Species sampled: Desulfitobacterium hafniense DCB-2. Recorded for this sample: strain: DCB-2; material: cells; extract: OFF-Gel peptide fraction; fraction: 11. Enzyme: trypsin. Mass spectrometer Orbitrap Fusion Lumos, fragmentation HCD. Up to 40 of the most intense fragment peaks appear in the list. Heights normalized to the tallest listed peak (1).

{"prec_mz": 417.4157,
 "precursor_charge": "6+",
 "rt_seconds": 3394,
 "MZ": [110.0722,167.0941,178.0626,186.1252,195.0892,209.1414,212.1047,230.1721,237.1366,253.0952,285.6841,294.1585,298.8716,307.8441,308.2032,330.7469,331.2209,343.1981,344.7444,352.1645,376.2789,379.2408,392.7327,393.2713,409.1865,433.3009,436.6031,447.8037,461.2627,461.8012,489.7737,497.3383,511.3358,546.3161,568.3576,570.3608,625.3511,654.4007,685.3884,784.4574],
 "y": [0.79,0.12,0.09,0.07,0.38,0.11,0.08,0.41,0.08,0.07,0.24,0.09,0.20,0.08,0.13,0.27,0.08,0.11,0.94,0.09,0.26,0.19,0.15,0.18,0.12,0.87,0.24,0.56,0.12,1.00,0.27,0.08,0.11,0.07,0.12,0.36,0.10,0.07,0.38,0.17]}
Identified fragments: nothing assigned
Leading candidate: none found